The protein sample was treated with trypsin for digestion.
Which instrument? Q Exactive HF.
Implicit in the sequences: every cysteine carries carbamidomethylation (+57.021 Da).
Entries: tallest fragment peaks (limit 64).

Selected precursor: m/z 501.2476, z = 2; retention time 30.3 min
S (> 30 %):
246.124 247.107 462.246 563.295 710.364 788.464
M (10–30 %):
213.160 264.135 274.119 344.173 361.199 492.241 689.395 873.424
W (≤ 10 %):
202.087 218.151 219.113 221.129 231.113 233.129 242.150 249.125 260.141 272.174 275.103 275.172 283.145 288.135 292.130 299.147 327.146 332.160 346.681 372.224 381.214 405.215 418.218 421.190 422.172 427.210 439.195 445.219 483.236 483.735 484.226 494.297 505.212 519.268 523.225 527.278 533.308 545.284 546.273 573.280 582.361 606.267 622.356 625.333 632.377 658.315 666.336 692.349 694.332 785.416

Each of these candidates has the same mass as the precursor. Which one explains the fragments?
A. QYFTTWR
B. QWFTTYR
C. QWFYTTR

A; QYFTTWR. The matched b and y ions number 7 for A, 2 for B and 2 for C.

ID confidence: 99%
Annotated peaks: int(FT-CO) = 221.129, int(FT-H2O) = 231.113, int(FT) = 249.125, int(TW-CO) = 260.141, a2 = 264.135, b2-H2O = 274.119, b2-NH3 = 275.103, int(TW) = 288.135, b2 = 292.130, y2-NH3 = 344.173, y5-H2O^2 = 346.681, y2 = 361.199, b3-H2O = 421.190, b3-NH3 = 422.172, b3 = 439.195, y3-NH3 = 445.219, y3 = 462.246, prec-H2O^2 = 492.241, b4-NH3 = 523.225, y4-H2O = 545.284, y4-NH3 = 546.273, y4 = 563.295, y5-H2O = 692.349, y5 = 710.364, y6 = 873.424
Likely also present: IVVGVSTIGR, charge 2, m/z 500.81; its peaks: b2 = 213.160, y5 = 533.308, y6 = 632.377, y7 = 689.395, y8 = 788.464